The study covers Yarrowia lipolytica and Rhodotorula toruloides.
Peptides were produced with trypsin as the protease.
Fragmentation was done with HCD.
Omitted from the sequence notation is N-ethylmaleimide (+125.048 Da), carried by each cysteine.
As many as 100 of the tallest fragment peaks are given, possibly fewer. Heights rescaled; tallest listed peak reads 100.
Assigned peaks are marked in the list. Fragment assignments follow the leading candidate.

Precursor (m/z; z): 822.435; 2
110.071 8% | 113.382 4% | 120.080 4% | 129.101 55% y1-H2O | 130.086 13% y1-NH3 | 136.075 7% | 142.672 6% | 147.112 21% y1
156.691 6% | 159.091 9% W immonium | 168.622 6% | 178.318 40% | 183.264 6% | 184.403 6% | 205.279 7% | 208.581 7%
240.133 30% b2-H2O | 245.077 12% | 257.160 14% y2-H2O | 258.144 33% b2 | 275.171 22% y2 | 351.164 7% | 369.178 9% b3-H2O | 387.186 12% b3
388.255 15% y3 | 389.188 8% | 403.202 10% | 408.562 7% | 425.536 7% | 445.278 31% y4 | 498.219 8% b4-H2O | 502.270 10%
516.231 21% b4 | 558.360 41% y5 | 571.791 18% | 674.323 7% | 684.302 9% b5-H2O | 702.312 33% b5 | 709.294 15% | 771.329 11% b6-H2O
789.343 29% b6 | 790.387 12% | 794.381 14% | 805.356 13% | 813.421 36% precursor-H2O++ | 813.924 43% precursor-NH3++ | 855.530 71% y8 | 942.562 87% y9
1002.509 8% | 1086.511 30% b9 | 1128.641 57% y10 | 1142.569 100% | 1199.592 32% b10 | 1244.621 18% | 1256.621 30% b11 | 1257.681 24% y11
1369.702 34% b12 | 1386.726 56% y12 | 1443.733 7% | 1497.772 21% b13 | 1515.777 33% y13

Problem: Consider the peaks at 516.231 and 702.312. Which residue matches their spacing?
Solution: The spacing comes out at 186.081. That corresponds to tryptophan (W), residue mass 186.079.

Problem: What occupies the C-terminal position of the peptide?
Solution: K (lysine).

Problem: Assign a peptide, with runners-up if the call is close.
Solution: KEEEWSPTVLGLQK, 0.99

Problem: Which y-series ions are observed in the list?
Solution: y1, y2, y3, y4, y5, y8, y9, y10, y11, y12 and y13.

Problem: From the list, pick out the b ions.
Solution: b2, b3, b4, b5, b6, b9, b10, b11, b12 and b13.

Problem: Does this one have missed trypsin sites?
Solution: The sequence shows 1: after K1.